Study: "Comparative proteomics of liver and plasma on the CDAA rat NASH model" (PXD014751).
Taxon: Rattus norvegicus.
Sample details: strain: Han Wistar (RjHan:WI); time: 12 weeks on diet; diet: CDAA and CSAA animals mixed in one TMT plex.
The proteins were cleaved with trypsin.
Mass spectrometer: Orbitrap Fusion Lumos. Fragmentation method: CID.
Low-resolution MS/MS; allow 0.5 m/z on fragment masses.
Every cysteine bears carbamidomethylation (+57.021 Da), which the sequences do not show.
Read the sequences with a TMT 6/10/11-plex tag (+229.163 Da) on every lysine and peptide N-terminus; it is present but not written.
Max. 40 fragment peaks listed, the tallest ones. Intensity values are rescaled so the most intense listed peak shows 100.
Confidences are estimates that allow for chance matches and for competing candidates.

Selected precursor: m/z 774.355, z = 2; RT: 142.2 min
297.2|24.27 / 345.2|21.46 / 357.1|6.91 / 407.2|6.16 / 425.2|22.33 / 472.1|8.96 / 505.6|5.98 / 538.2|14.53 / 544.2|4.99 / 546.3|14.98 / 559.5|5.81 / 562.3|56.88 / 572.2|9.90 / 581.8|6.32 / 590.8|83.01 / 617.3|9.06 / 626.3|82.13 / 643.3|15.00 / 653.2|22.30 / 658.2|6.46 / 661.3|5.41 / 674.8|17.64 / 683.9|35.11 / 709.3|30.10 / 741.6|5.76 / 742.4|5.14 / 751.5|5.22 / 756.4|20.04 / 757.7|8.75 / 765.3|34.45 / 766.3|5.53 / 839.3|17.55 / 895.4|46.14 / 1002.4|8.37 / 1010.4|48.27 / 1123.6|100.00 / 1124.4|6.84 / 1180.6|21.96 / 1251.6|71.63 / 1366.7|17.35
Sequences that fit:
  TGGTYGEDLGADY - 0.99
Molecular formula: C64[13C]4H99N14[15N]O26
Calculated monoisotopic mass: 1546.6990 Da
Intensity explained: 54%
Cleavages seen: 8 of 12
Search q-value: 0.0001
Source protein: Fatty acid synthase (Fasn, P12785)
Location: 2444-2456
Measured neutral mass: 1546.695 Da
Termini: one end was not made by the enzyme
Order not fixed by the main ion series: T1-T4, G6-E7
Labelled peaks:
297.2: y2
425.2: y4
538.2: y5
653.2: y6
839.3: y8
1002.4: y9
546.3: b4
709.3: b5
895.4: b7
1010.4: b8
1123.6: b9
1180.6: b10
1251.6: b11
1366.7: b12
407.2: y4-H2O
765.3: parent-H2O^2
1124.4: b9 M+1